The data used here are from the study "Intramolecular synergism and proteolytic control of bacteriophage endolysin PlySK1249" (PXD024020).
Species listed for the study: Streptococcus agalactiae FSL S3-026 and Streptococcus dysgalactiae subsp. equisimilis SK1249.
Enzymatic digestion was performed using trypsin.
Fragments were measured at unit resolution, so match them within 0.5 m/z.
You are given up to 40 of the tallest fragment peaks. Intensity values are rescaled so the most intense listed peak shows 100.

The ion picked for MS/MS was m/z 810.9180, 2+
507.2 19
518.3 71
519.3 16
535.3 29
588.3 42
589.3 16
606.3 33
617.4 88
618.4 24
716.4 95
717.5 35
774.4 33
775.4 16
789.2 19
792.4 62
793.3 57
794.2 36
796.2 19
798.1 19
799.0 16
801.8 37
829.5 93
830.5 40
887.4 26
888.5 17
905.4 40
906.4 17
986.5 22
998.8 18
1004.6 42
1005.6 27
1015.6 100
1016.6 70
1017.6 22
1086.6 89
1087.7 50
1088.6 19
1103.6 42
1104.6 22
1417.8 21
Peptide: FGSGWAWLVVNAEGK (prob. 0.99)
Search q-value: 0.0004
Marked peaks: [(518.3, "y5"), (617.4, "y6"), (716.4, "y7"), (829.5, "y8"), (1015.6, "y9"), (1086.6, "y10"), (535.3, "b5"), (606.3, "b6"), (792.4, "b7"), (905.4, "b8"), (1004.6, "b9"), (1103.6, "b10"), (1417.8, "b13"), (588.3, "b6-H2O"), (774.4, "b7-H2O"), (887.4, "b8-H2O"), (986.5, "b9-H2O"), (507.2, "a5"), (801.8, "parent-H2O 2+"), (519.3, "y5 M+1"), (589.3, "b6-H2O M+1"), (618.4, "y6 M+1"), (717.5, "y7 M+1"), (775.4, "b7-H2O M+1"), (830.5, "y8 M+1"), (888.5, "b8-H2O M+1"), (906.4, "b8 M+1"), (1005.6, "b9 M+1"), (1016.6, "y9 M+1"), (1087.7, "y10 M+1"), (1104.6, "b10 M+1")]